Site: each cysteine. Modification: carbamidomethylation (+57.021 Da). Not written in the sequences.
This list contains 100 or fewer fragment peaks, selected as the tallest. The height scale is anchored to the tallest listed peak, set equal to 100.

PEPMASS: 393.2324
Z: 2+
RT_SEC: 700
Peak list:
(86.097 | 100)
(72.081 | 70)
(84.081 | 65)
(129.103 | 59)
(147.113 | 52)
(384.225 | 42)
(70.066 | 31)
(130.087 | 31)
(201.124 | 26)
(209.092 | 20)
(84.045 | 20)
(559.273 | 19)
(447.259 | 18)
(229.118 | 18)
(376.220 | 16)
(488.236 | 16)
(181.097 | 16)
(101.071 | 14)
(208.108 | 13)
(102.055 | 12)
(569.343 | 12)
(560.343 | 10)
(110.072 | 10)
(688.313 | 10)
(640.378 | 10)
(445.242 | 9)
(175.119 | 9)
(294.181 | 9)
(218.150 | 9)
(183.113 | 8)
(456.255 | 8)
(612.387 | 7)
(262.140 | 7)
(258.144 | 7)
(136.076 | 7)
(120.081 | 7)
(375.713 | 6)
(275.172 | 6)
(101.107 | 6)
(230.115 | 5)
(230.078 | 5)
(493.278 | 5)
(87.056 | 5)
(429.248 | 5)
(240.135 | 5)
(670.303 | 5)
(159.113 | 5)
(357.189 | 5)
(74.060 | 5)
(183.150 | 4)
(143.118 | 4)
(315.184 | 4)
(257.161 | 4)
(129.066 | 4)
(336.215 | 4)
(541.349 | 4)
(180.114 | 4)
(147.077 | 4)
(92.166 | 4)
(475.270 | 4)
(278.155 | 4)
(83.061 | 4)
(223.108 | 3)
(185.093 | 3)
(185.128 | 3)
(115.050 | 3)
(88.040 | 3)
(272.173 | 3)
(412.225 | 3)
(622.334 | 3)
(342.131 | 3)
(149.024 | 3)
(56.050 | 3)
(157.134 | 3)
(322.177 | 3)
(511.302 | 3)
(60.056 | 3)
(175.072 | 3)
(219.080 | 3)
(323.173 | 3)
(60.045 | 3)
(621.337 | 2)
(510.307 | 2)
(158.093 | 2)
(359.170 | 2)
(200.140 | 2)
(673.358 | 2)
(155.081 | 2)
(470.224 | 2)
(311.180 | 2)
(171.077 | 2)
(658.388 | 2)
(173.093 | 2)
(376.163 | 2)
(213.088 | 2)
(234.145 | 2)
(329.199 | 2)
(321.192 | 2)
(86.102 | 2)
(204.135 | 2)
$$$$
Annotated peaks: {"147.113": "y1 +K", "275.172": "y2 +Q", "376.220": "y3 +T", "447.259": "y4 +A", "560.343": "y5 +L", "329.199": "y6++ +P", "129.103": "y1-H2O", "130.087": "y1-NH3", "257.161": "y2-H2O", "258.144": "y2-NH3", "429.248": "y4-H2O", "208.108": "b2-H2O", "209.092": "b2-NH3", "321.192": "b3-H2O", "322.177": "b3-NH3", "493.278": "b5-H2O", "621.337": "b6-H2O", "101.071": "a1", "384.225": "precursor-H2O++", "70.066": "imm(P)", "74.060": "imm(T)", "84.045": "imm(Q-NH3)", "84.081": "imm(K-NH3)", "86.097": "imm(L/I)", "101.107": "imm(K)"}
Hits:
* QPLATQK, 0.99
Modified residues: none | Monoisotopic mass: 784.4443 Da | Mass error: +7.6 ppm | Bonds covered: 6 of 6 | From protein: Microtubule-associated protein 1B (Map1b, P14873) | Residues: 513-519 | Stretches of unproven order: none

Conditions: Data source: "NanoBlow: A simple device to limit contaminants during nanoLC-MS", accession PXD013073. The sample comes from Mus musculus. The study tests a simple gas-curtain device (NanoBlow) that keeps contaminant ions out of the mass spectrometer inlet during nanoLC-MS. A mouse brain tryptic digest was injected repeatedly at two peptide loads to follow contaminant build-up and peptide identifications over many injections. Recorded for this sample: material: brain tryptic digest; dose: 100 ng peptide injected. The digest was prepared with trypsin. Tandem mass spectra were obtained on Q Exactive by means of HCD fragmentation.